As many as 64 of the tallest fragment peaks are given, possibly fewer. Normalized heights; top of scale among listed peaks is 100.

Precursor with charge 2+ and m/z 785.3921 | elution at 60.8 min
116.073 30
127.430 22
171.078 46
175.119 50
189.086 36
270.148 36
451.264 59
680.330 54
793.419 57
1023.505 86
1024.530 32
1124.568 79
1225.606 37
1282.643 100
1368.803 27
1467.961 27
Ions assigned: 175.12 [y1 +R], 451.26 [y3 +YL], 680.33 [y5 +ND], 793.42 [y6 +I], 1023.51 [y8 +TE], 1124.57 [y9 +T], 1225.61 [y10 +T], 1282.64 [y11 +G], 189.09 [b2 +ST], 171.08 [b2-H2O], 270.15 [b3-H2O]
Rank 1: STVGTTTEINDYLR
P(correct): 99%
Formula: C66H108N18O26
Monoisotopic mass: 1568.7682 Da
Intensity explained: 82%
Cleavages seen: 9 of 13
Source protein: UvrABC system protein A (uvrA, P63384)
Protein's organism: Streptococcus pneumoniae

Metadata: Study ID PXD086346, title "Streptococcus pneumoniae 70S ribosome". The sample was prepared from Streptococcus pneumoniae TIGR4. The digestion used trypsin. Data were collected on Q Exactive HF.